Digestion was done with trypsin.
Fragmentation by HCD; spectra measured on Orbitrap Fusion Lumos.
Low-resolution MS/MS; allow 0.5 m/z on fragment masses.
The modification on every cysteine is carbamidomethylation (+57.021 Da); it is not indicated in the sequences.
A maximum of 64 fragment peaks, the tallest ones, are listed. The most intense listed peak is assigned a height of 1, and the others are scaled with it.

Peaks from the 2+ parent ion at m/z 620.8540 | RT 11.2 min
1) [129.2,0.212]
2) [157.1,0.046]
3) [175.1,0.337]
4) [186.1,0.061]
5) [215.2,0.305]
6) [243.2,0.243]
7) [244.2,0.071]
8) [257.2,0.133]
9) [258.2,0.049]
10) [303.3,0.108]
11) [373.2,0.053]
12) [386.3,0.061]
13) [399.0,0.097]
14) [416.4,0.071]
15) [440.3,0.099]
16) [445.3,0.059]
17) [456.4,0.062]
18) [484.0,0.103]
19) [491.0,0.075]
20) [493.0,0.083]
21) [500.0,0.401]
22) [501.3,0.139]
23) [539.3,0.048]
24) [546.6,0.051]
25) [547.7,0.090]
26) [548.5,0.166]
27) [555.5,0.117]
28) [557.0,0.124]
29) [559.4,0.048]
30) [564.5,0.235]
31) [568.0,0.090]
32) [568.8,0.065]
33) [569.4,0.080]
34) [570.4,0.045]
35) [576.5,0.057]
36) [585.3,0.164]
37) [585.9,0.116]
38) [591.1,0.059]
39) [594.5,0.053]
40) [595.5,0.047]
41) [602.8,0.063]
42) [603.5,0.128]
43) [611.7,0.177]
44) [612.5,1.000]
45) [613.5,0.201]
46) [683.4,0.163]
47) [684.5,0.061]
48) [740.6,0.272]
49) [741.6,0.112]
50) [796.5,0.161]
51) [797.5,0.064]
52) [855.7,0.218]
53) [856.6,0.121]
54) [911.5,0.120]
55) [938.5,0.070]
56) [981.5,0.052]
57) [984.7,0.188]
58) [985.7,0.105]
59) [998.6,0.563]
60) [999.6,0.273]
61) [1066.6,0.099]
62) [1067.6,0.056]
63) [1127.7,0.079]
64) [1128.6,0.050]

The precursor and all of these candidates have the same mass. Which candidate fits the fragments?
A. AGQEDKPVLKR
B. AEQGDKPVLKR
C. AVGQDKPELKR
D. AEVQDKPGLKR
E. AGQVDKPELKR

Candidate A, AGQEDKPVLKR. How many b and y ions match? 16 for A, 12 for B, 6 for C, 7 for D and 11 for E.

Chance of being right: 0.99
Fragment annotation: 129.2 b2+; 157.1 y1-H2O+; 175.1 y1+; 257.2 b3+; 303.3 y2+; 386.3 b4+; 416.4 y3+; 484.0 y8-H2O++; 493.0 y8++; 501.3 b5+; 557.0 y9++; 576.5 y10-H2O++; 594.5 y5-H2O+; 612.5 y5+; 613.5 y5+ isotope; 740.6 y6+; 741.6 y6+ isotope; 855.7 y7+; 856.6 y7+ isotope; 938.5 b9+; 984.7 y8+; 985.7 y8+ isotope; 1066.6 b10+; 1067.6 b10+ isotope